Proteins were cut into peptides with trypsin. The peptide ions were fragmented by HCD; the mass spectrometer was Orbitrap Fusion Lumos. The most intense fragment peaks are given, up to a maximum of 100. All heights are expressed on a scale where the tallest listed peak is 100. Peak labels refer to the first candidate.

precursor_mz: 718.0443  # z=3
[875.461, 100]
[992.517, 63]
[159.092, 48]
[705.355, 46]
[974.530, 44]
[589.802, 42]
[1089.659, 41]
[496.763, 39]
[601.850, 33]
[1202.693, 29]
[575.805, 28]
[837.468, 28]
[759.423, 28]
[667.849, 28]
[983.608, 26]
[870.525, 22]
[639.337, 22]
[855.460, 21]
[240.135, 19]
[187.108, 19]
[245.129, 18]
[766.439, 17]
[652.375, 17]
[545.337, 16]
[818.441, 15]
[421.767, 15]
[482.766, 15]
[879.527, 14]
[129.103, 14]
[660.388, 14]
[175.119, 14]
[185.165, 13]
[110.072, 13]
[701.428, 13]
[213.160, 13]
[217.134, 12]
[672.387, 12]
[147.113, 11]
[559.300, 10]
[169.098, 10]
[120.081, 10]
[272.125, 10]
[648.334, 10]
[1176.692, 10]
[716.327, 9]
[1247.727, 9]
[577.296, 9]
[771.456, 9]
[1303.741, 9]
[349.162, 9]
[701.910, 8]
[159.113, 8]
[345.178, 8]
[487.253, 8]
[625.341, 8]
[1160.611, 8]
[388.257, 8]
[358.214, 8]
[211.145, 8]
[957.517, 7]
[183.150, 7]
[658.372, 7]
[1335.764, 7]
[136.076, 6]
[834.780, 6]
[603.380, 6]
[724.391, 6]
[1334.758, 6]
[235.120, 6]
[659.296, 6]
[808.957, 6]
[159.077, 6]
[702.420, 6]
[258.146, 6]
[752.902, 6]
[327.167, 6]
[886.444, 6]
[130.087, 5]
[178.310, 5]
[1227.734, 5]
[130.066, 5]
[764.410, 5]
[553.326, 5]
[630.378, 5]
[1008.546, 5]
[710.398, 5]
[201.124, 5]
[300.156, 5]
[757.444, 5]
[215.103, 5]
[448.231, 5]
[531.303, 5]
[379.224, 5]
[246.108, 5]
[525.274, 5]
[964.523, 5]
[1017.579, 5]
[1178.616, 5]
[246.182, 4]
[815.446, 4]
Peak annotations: 175.119 (y1+) | 577.296 (y5+) | 648.334 (y6+) | 705.355 (y7+) | 818.441 (y8+) | 875.461 (y9+) | 974.530 (y10+) | 1160.611 (y11+) | 855.460 (b7+) | 992.517 (b8+) | 496.763 (b8++) | 589.802 (b9++) | 639.337 (b10++) | 667.849 (b11++) | 724.391 (b12++) | 752.902 (b13++) | 201.124 (a2+) | 964.523 (a8+) | 110.072 (immonium H) | 159.092 (immonium W)
Peptide candidates: {"LDLDRIEHWVGLGATVSDR": "confident"}
Modified residues: none; Elemental formula: C94H150N28O30; Calculated mass: 2151.1073 Da; Error: +1.8 ppm; Intensity explained: 39%; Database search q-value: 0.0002; Measured neutral mass: 2151.111 Da